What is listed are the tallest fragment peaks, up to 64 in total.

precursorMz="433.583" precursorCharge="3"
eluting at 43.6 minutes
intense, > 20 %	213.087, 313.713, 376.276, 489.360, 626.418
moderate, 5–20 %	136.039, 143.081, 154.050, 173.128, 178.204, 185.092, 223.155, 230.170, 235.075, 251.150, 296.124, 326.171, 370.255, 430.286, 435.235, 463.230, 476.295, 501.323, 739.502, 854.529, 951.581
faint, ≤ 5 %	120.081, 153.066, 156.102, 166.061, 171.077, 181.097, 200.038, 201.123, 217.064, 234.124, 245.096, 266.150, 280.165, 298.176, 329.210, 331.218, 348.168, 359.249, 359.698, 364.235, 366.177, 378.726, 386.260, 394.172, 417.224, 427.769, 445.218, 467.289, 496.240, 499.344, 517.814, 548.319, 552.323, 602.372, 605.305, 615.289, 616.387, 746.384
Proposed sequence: ISM[Oxidation]PDLHLK[TMT6plex]
Conf.: high, 99%
Modifications: oxidation on M3 and a TMT 6/10/11-plex tag on K9; Explained intensity: 76%; From protein: AHNAK nucleoprotein (Ahnak, E9Q616); Taxon: Mus musculus; Precursor neutral mass: 1297.727 Da
Labelled peaks:
173.13 a2
185.09 int(PD-28)
201.12 b2
213.09 int(PD)
217.06 int(SM[Oxidation]-18)
223.16 int(LH-28)
230.17 cleaved tag
235.08 int(SM[Oxidation])
245.10 int(M[Oxidation]P)
251.15 int(LH)
313.71 y3^2
326.17 int(PDL)
359.25 y1-17
364.24 int(LHL)
366.18 int(DLH)
370.26 y4^2
376.28 y1
427.77 y5^2
463.23 int(PDLH)
467.29 y6-18^2
476.30 y6^2
489.36 y2
496.24 b5-64
626.42 y3
739.50 y4
746.38 b7-64
854.53 y5
951.58 y6

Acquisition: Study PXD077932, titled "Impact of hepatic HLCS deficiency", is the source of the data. The sample was taken from Mus musculus. Recorded for this sample: run type: fraction series; material: liver; genotype: Hlcs floxed; time: 24 h fasted; tmt mix: eGFP-injected control and iCre-injected Hlcs liver knockout; fraction: 16. The peptides result from digestion with trypsin. These are HCD spectra acquired on Orbitrap Fusion Lumos.